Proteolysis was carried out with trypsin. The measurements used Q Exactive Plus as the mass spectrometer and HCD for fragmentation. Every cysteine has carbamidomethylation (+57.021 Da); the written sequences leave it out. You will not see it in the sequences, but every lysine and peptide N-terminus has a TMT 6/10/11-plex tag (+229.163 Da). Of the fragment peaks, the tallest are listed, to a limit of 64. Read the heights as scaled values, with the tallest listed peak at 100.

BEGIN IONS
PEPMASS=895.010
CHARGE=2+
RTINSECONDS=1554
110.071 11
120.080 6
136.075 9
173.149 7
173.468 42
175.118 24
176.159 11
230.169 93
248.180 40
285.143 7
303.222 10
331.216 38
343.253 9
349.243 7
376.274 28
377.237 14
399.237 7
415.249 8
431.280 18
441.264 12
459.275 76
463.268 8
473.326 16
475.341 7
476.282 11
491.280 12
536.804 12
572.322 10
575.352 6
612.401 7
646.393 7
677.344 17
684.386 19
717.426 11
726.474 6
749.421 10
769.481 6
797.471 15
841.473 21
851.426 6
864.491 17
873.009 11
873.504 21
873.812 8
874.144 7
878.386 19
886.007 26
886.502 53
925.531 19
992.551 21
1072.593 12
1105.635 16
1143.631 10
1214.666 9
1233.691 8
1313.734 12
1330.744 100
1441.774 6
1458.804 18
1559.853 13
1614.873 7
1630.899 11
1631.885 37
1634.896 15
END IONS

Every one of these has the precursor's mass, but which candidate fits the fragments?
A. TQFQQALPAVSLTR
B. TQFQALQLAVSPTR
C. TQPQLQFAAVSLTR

TQPQLQFAAVSLTR, candidate C. Totals of matched b and y ions: 11 for A, 5 for B and 20 for C.

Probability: 99%
Peak assignments:
ion	m/z
y12	1330.744
whole tag	230.169
b2	459.275
prec-NH3(2+)	886.502
b1	331.216
prec-H2O(2+)	886.007
y1	175.118
y9	992.551
b4	684.386
b6	925.531
y13	1458.804
a2	431.280
y8	864.491
y10	1105.635
b5	797.471
b10	1313.734
b2-H2O	441.264
b7	1072.593
y4	476.282
y7	717.426
a1	303.222
b8	1143.631
b9	1214.666
y11	1233.691
y6	646.393
y13-NH3	1441.774
imm(F)	120.080
y5	575.352